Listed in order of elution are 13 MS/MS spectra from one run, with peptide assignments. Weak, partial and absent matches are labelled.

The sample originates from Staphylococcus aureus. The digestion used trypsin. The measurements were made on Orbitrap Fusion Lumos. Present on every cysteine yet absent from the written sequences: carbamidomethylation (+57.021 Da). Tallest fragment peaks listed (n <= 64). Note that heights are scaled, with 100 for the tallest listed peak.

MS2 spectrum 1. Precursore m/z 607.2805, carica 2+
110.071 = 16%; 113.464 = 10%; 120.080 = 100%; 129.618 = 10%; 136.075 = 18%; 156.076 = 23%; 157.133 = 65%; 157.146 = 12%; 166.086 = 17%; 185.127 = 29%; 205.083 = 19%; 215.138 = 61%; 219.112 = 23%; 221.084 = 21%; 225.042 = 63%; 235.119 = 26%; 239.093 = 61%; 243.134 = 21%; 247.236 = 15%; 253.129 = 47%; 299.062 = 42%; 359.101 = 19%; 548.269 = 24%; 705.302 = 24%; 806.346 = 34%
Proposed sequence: no confident match

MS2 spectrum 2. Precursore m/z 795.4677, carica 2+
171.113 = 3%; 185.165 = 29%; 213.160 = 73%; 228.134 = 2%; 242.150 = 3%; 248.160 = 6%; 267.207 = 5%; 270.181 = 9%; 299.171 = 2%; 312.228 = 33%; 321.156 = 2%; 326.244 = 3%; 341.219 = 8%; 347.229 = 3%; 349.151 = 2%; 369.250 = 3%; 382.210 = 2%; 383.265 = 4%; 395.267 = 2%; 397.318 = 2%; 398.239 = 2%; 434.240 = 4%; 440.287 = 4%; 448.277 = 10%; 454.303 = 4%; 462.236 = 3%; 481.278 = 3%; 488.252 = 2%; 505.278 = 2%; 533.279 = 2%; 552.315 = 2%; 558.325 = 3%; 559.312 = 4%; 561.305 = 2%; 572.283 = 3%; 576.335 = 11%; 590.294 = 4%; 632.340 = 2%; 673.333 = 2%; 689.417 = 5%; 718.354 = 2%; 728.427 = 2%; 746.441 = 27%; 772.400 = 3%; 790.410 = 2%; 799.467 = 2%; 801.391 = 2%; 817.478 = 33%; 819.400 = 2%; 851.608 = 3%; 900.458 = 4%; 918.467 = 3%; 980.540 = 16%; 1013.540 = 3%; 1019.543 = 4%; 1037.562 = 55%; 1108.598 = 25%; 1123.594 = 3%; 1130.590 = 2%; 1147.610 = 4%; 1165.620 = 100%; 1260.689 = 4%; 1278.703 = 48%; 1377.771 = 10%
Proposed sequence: VLVLGAGYAGLQTVTK (firm, 99%)
Calculated mass: 1588.9188 Da
Protein match: Type II NADH:quinone oxidoreductase (SAV0941, Q99VE0)
Peak annotations: 248.160: y2+; 347.229: y3+; 448.277: y4+; 576.335: y5+; 689.417: y6+; 746.441: y7+; 817.478: y8+; 980.540: y9+; 1037.562: y10+; 1108.598: y11+; 1165.620: y12+; 1278.703: y13+; 1377.771: y14+; 213.160: b2+; 312.228: b3+; 558.325: y5-H2O+; 559.312: y5-NH3+; 728.427: y7-H2O+; 799.467: y8-H2O+; 1019.543: y10-H2O+; 1147.610: y12-H2O+; 1260.689: y13-H2O+; 185.165: a2+; 171.113: internal-LG; 242.150: internal-LQ; 270.181: internal-VLG; 299.171: internal-GLQ; 326.244: internal-LVL; 341.219: internal-VLGA; 349.151: internal-GAGY; 383.265: internal-LVLG

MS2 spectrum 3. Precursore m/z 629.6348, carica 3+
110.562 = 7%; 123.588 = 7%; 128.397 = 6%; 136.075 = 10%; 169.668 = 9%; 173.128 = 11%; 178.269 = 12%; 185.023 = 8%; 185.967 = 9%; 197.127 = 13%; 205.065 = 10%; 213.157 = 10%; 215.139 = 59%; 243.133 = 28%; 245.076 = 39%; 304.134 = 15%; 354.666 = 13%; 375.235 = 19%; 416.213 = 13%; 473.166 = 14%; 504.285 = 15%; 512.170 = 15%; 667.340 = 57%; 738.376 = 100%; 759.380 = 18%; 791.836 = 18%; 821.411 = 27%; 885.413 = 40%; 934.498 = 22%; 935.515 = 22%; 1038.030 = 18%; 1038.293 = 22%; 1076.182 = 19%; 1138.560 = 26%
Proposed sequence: ELVDEVGM[+15.9949]LM[+15.9949]AYEVTR (good, 90%)
Calculated mass: 1885.8802 Da
Protein match: Uracil phosphoribosyltransferase (upp, P67395)
Peak annotations: 375.235: y3+; 667.340: y5+; 738.376: y6+; 885.413: y7+; 243.133: b2+; 821.411: y7-CH4SO+; 934.498: y8-CH4SO+; 1138.560: y10-CH4SO+; 215.139: a2+; 205.065: internal-GM[+15.9949]; 213.157: internal-LV; 245.076: internal-DE; 304.134: internal-VGM[+15.9949]; 136.075: Y immonium

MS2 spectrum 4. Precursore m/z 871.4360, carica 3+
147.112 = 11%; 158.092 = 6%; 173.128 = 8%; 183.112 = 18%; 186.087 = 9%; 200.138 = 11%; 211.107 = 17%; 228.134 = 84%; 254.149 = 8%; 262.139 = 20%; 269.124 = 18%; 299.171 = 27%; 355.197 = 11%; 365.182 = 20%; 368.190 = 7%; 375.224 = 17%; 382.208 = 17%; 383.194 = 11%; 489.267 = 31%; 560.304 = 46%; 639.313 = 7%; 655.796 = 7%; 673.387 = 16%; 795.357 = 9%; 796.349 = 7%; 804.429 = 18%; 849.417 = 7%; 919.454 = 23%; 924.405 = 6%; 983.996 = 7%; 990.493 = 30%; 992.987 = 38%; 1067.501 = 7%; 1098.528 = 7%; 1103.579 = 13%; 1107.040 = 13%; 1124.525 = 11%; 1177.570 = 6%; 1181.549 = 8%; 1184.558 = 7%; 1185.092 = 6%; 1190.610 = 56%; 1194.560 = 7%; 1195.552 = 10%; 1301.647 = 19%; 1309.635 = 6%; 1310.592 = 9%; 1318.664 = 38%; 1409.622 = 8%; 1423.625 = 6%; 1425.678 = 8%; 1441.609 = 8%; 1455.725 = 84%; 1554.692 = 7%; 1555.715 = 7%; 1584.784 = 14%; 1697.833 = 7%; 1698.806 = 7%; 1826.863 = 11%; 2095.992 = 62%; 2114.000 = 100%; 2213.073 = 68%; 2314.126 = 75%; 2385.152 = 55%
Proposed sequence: LNATVEGTELEHQSLADMIANLDK (firm, 99%)
Calculated mass: 2611.2799 Da
Protein match: Superoxide dismutase [Mn/Fe] 2 (sodM, P66830)
Peak annotations: 147.112: y1+; 262.139: y2+; 375.224: y3+; 489.267: y4+; 560.304: y5+; 673.387: y6+; 804.429: y7+; 919.454: y8+; 990.493: y9+; 1103.579: y10+; 1190.610: y11+; 1318.664: y12+; 1455.725: y13+; 1584.784: y14+; 1697.833: y15+; 849.417: y15++; 992.987: y18++; 2114.000: y19+; 2213.073: y20+; 1107.040: y20++; 2314.126: y21+; 2385.152: y22+; 228.134: b2+; 299.171: b3+; 1301.647: y12-NH3+; 2095.992: y19-H2O+; 1098.528: y20-NH3++; 1184.558: y22-NH3++; 211.107: b2-NH3+; 382.208: b4-H2O+; 383.194: b4-NH3+; 639.313: b12-NH3++; 200.138: a2+; 158.092: internal-NA-CO; 186.087: internal-NA

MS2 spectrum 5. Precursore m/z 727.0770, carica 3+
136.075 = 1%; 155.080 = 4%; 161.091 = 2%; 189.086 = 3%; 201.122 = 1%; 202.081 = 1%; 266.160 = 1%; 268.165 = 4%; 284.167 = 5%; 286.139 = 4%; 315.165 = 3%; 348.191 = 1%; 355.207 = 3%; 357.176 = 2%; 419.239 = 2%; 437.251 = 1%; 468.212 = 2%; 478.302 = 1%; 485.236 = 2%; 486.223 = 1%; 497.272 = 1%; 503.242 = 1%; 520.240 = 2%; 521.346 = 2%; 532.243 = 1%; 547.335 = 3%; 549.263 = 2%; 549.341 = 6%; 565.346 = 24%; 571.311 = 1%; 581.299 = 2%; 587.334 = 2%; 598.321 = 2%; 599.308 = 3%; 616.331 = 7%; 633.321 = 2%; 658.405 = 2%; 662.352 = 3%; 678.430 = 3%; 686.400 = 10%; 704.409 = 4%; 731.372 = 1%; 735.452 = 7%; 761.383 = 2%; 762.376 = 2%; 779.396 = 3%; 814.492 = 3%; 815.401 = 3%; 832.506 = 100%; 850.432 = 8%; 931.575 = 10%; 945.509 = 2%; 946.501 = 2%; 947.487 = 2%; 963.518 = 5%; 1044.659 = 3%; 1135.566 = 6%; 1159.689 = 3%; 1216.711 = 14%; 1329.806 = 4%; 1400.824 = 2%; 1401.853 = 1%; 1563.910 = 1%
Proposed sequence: TSISNIYAIGDIVPGLPLAHK (firm, 99%)
Calculated mass: 2178.2049 Da
Peak annotations: 355.207: y3+; 565.346: y5+; 678.430: y6+; 735.452: y7+; 832.506: y8+; 931.575: y9+; 1044.659: y10+; 1159.689: y11+; 1216.711: y12+; 1400.824: y14+; 189.086: b2+; 503.242: b5+; 616.331: b6+; 779.396: b7+; 850.432: b8+; 963.518: b9+; 1135.566: b11+; 266.160: y2-H2O+; 485.236: b5-H2O+; 486.223: b5-NH3+; 598.321: b6-H2O+; 599.308: b6-NH3+; 761.383: b7-H2O+; 945.509: b9-H2O+; 161.091: a2+; 155.080: internal-PG; 201.122: internal-SI; 202.081: internal-SN; 268.165: internal-PGL; 286.139: internal-IGD; 315.165: internal-ISN; 348.191: internal-IYA; 357.176: internal-AIGD; 419.239: internal-PLAH; 478.302: internal-PGLPL; 549.341: internal-PGLPLA; 136.075: Y immonium

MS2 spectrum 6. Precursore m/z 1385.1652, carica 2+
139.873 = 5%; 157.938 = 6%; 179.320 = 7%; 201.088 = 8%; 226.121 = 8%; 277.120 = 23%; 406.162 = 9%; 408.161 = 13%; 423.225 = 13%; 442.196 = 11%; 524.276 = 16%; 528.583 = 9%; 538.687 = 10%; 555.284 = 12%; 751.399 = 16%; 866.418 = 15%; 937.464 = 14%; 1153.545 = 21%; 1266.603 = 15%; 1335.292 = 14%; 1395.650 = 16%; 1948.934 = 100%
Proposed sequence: VAEFEMLPQTDIELSEADQVTFEK (good, 90%)
Calculated mass: 2768.3102 Da
Protein match: Probable transcriptional regulatory protein SAV0669 (SAV0669, P67181)
Peak annotations: 423.225: y3+; 524.276: y4+; 751.399: y6+; 866.418: y7+; 937.464: y8+; 1153.545: y10+; 1266.603: y11+; 1395.650: y12+; 406.162: internal-EFE; 408.161: internal-FEM; 442.196: internal-PQTD

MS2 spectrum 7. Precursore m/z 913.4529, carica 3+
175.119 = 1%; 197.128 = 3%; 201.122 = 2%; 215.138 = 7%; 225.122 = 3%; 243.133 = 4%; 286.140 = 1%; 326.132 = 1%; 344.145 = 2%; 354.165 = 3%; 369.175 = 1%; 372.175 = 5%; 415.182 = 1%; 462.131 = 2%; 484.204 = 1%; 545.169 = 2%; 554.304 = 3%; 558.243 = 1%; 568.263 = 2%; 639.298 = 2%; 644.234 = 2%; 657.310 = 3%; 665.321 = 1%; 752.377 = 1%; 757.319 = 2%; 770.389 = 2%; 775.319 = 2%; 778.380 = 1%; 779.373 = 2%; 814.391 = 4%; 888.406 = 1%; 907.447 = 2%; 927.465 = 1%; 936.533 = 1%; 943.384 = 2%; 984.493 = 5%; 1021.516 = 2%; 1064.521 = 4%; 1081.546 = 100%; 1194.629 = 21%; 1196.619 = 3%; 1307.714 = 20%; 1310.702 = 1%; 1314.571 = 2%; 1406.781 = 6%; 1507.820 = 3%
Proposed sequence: EIEVDAICDGETVIIPGIMEHIER (firm, 99%)
Calculated mass: 2737.3303 Da
Protein match: Carbamoyl phosphate synthase large chain (carB, P63739)
Peak annotations: 175.119: y1+; 554.304: y4+; 814.391: y6+; 927.465: y7+; 984.493: y8+; 1081.546: y9+; 1194.629: y10+; 1307.714: y11+; 1406.781: y12+; 1507.820: y13+; 243.133: b2+; 372.175: b3+; 657.310: b6+; 770.389: b7+; 1064.521: y9-NH3+; 225.122: b2-H2O+; 354.165: b3-H2O+; 568.263: b5-H2O+; 639.298: b6-H2O+; 752.377: b7-H2O+; 215.138: a2+; 907.447: prec-H2O+++; 201.122: internal-TV; 286.140: internal-VDA; 326.132: internal-EVD-H2O; 344.145: internal-EVD; 415.182: internal-EVDA; 462.131: internal-CDGE

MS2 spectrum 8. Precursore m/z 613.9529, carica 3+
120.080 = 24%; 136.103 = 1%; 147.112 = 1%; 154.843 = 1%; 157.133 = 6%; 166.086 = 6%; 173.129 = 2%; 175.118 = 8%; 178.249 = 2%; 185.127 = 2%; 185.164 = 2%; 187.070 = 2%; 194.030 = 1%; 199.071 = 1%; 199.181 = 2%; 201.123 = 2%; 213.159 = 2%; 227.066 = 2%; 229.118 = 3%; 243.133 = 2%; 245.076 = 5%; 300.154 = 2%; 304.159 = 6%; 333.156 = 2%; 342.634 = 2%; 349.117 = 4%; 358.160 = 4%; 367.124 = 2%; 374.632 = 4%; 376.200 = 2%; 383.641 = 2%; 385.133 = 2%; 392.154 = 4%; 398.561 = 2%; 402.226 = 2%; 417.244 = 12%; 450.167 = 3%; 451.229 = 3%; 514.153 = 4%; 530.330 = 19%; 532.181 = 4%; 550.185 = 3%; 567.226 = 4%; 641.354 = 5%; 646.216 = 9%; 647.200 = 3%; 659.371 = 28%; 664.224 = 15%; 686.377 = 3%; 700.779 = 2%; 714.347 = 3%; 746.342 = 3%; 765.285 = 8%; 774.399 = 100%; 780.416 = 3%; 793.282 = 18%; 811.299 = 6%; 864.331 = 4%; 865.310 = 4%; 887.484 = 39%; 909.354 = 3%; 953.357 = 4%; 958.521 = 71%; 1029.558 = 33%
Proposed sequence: EDASM[+15.9949]NFAAIDELLER (firm, 99%)
Calculated mass: 1838.8356 Da
Protein match: Urease accessory protein UreG (ureG, Q99RX9)
Peak annotations: 175.118: y1+; 304.159: y2+; 417.244: y3+; 530.330: y4+; 659.371: y5+; 774.399: y6+; 887.484: y7+; 958.521: y8+; 1029.558: y9+; 245.076: b2+; 550.185: b5+; 664.224: b6+; 811.299: b7+; 953.357: b9+; 641.354: y5-H2O+; 227.066: b2-H2O+; 385.133: b4-H2O+; 646.216: b6-H2O+; 647.200: b6-NH3+; 793.282: b7-H2O+; 865.310: b8-NH3+; 157.133: internal-AI-CO; 185.127: internal-AI; 187.070: internal-DA; 201.123: internal-ID-CO; 229.118: internal-ID; 243.133: internal-EL; 300.154: internal-AID; 333.156: internal-NFA; 349.117: internal-SM[+15.9949]N; 358.160: internal-IDE; 120.080: F immonium

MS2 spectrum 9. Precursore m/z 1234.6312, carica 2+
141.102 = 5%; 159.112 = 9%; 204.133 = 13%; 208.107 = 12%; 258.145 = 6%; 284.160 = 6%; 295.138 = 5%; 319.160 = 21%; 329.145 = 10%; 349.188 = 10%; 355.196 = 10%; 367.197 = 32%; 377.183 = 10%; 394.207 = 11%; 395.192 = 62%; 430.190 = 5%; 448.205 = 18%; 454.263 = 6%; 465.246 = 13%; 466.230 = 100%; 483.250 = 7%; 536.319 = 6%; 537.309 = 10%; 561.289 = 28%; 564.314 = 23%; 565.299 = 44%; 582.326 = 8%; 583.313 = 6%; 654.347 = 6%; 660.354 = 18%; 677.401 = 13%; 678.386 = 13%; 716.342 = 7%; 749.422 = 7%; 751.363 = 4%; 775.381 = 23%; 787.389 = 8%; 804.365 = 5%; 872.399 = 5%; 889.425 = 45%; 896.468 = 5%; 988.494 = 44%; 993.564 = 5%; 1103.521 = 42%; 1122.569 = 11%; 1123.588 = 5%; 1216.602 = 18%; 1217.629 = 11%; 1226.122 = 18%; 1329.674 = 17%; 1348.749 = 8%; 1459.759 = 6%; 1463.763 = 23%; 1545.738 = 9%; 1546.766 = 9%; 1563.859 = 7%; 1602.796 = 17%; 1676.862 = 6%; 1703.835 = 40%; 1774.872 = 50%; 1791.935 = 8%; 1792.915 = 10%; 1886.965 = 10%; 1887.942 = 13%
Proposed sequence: unknown

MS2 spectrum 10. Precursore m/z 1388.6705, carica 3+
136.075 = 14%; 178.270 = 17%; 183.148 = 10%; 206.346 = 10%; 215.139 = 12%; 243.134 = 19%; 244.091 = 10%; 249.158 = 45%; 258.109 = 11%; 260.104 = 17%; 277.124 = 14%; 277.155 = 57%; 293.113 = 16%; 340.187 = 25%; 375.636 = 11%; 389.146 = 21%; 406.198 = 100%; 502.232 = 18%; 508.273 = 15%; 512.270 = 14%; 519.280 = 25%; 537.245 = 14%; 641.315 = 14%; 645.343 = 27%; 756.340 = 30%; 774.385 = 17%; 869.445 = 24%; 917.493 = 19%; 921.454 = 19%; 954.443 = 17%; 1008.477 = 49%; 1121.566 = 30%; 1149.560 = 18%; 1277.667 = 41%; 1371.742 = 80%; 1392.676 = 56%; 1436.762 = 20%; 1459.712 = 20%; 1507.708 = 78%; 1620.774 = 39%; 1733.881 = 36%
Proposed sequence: IYEIMQEPIEPTEALEDSENVLIDDGVLSFEHVDFK (good, 90%)
Calculated mass: 4162.9820 Da
Peak annotations: 508.273: y4+; 645.343: y5+; 774.385: y6+; 921.454: y7+; 1008.477: y8+; 1121.566: y9+; 1277.667: y11+; 1392.676: y12+; 1507.708: y13+; 1620.774: y14+; 1733.881: y15+; 1459.712: y26++; 277.155: b2+; 406.198: b3+; 519.280: b4+; 249.158: a2+; 215.139: internal-EI-CO; 243.134: internal-EI; 244.091: internal-EN; 258.109: internal-QE; 260.104: internal-MQ; 293.113: internal-YE; 340.187: internal-EPI; 389.146: internal-MQE; 502.232: internal-EIMQ; 512.270: internal-PTEAL; 641.315: internal-PTEALE; 136.075: Y immonium

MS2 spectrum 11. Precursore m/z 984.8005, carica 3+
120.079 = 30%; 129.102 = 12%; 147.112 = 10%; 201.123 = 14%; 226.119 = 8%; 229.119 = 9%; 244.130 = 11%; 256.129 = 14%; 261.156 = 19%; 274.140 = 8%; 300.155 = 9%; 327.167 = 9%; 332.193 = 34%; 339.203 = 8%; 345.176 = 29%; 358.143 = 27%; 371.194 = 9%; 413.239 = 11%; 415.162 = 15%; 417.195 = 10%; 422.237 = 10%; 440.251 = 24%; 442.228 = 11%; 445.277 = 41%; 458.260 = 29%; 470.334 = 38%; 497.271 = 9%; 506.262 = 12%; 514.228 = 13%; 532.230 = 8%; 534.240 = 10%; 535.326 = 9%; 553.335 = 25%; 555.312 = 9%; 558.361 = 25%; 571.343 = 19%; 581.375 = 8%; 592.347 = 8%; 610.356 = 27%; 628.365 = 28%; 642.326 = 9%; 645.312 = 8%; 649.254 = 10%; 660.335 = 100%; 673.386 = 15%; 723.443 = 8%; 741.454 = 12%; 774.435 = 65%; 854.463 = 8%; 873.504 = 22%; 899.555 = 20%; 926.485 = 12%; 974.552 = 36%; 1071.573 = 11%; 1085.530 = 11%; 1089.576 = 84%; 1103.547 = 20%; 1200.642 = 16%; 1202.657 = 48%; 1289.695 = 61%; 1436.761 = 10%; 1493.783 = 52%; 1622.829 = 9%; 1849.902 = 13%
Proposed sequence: AAVEAIADLIDSSELNEDYCIPGPFDK (good, 90%)
Calculated mass: 2951.3746 Da
Peak annotations: 147.112: y1+; 506.262: y4+; 660.335: y6+; 371.194: b4+; 442.228: b5+; 555.312: b6+; 854.463: b9+; 129.102: y1-H2O+; 244.130: y2-H2O+; 642.326: y6-H2O+; 120.079: F immonium

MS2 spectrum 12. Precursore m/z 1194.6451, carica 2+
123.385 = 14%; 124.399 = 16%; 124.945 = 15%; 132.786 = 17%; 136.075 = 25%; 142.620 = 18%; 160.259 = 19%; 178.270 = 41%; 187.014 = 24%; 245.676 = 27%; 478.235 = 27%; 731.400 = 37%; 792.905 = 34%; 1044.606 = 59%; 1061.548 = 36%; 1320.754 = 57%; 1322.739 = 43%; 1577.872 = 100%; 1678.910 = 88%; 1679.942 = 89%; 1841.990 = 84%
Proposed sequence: YVGNIYTGSLYLSLISLLENR (good, 90%)
Calculated mass: 2387.2737 Da
Peak annotations: 731.400: y6+; 1044.606: y9+; 1320.754: y11+; 1577.872: y14+; 1678.910: y15+; 1841.990: y16+; 136.075: Y immonium

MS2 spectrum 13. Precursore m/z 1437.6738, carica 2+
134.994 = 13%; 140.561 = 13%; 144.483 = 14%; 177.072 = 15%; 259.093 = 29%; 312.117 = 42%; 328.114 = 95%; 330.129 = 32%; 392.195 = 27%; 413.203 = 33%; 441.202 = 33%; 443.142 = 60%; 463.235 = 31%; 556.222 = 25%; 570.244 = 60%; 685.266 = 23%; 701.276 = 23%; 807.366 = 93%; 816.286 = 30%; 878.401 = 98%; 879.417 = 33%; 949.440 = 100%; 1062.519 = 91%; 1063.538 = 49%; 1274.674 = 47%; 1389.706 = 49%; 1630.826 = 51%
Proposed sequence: EEAVDPDDIEMLQDLVLAATNEAMNK (good, 90%)
Calculated mass: 2873.3311 Da
Protein match: Nucleoid-associated protein SAV0479 (SAV0479, P67262)
Peak annotations: 392.195: y3+; 463.235: y4+; 807.366: y7+; 878.401: y8+; 949.440: y9+; 1062.519: y10+; 1274.674: y12+; 1389.706: y13+; 1630.826: y15+; 259.093: b2+; 330.129: b3+; 312.117: b3-H2O+; 328.114: internal-DPD; 443.142: internal-DPDD; 701.276: internal-PDDIEM